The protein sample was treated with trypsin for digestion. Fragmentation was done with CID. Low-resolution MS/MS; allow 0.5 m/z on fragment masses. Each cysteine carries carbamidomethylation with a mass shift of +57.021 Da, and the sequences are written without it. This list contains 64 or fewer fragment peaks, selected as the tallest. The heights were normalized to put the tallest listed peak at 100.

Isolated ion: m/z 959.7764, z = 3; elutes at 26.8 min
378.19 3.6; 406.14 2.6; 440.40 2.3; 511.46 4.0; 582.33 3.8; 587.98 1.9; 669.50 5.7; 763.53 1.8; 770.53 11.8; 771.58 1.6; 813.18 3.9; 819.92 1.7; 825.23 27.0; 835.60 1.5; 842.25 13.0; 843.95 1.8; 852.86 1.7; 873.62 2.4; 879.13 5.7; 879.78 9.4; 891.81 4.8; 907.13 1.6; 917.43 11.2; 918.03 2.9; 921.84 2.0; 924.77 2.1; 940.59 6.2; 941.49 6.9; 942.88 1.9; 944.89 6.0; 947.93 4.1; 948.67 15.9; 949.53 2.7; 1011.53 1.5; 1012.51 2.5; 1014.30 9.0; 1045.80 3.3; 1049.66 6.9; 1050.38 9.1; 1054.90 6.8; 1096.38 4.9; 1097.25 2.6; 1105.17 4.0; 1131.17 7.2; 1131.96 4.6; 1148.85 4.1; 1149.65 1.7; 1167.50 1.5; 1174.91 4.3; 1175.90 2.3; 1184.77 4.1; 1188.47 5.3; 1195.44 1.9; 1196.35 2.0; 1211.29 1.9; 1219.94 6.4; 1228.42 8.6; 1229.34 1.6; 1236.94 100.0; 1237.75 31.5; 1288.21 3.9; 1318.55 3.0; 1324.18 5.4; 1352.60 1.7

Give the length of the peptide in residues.
28 residues in total.

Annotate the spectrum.
* 440.40 = y4
* 511.46 = y5 +A
* 582.33 = y6 +A
* 669.50 = y7 +S
* 770.53 = y8 +T
* 940.59 = y10 +GI
* 842.25 = y17 2+
* 891.81 = y18 2+ +V
* 948.67 = y19 2+ +N
* 1014.30 = y20 2+ +M
* 1049.66 = y21 2+ +A
* 1131.17 = y22 2+ +Y
* 1236.94 = y24 2+ +PN
* 917.43 = y26 3+ +NY
* 406.14 = b4
* 1105.17 = b21 2+
* 1148.85 = b22 2+ +S
* 1219.94 = b24 2+ +AA
* 1288.21 = b25 2+ +H
* 771.58 = y8 iso1

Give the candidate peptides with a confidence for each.
#1 GANYPNYAMNVGHQGEYAGITSAAHAGR - very high, 99%

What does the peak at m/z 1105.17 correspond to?
m/z 1105.17 is b21 2+: the first 21 residues (GANYPNYAMNVGHQGEYAGIT), charge 2+.